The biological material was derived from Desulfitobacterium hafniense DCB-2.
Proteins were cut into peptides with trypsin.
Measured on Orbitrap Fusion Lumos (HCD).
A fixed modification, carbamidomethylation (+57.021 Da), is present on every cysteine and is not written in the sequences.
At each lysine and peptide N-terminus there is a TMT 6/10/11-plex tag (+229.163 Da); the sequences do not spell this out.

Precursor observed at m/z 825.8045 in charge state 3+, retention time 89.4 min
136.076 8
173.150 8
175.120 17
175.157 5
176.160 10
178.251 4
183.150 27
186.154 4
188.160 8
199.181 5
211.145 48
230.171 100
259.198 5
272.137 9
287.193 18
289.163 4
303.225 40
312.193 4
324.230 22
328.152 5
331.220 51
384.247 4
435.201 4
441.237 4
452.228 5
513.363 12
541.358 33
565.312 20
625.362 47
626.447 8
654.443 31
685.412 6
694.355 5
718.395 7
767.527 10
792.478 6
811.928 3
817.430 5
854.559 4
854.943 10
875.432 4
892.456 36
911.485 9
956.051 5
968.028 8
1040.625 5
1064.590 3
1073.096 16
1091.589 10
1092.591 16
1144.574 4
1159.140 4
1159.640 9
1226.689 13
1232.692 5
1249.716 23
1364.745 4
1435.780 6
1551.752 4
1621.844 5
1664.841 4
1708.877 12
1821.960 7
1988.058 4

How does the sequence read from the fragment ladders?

From precursor m/z 825.8045 and charge 3+, the neutral mass comes to 2474.392 Da.

y series (read from the C-terminus; start 19.018, water plus a proton):
y1 175.120: +156.102 = R
y2 289.163: +114.043 = N
y3 452.228: +163.065 = Y
y4 565.312: +113.084 = L/I
y5 694.355: +129.043 = E
y7 892.456: +198.101 = a gap that fits P + T (order open)
y8 1249.716: +357.260 = K(+229.16)
y9 1364.745: +115.029 = D
y10 1435.780: +71.035 = A
y? 1621.844: +186.064 = a gap that fits W, or A + D, or E + G (order open)
y? 1708.877: +87.033 = S
y? 1821.960: +113.083 = L/I
What remains between the final y ion and the whole peptide (MH+)? 653.44 = a gap, not read here

Take a proton (1.007) as the start and read the b series from the N-terminus:
b1 331.220: +330.213 = T with the terminal +229.16
b3 541.358: +210.138 = a gap that fits L/I + P (order open)
b4 654.443: +113.085 = L/I
b5 767.527: +113.084 = L/I
b6 854.559: +87.032 = S
b? 1040.625: +186.066 = a gap that fits W, or A + D, or E + G (order open)
b? 1226.689: +186.064 = a gap that fits W, or A + D, or E + G (order open)

The steps fix T[gap 210.138]LLS[gap 186.066]ADK[gap 198.101]ELYNR, where a mass stands for residues that they leave open. L is written for L/I.

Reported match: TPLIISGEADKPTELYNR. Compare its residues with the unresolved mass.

210.138: PL, 210.137 by calculation
186.066: GE, 186.064 by calculation
198.101: PT, 198.100 by calculation
Calculated mass 2474.379 Da; observed 2474.392 Da.

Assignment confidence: secure
Labelled peaks:
- Y immonium, 136.076
- y1, 175.120
- internal PL-CO, 183.150
- internal PL, 211.145
- intact tag, 230.171
- y2-NH3, 272.137
- y2, 289.163
- a1, 303.225
- internal PLI, 324.230
- internal PTE, 328.152
- b1, 331.220
- y3-NH3, 435.201
- internal PTEL, 441.237
- y3, 452.228
- a3, 513.363
- b3, 541.358
- y4, 565.312
- y8²⁺, 625.362
- a4, 626.447
- b4, 654.443
- internal KPTE, 685.412
- y5, 694.355
- y10²⁺, 718.395
- b5, 767.527
- b11²⁺, 792.478
- b6, 854.559
- y13²⁺, 854.943
- y7-NH3, 875.432
- y7, 892.456
- y14²⁺, 911.485
- b14²⁺, 956.051
- y15²⁺, 968.028
- b8, 1040.625
- y17-NH3²⁺, 1064.590
- y17²⁺, 1073.096
- b10, 1226.689
- y8-NH3, 1232.692
- y8, 1249.716
- y9, 1364.745
- y10, 1435.780
- y12, 1621.844
- y13, 1708.877
- y14, 1821.960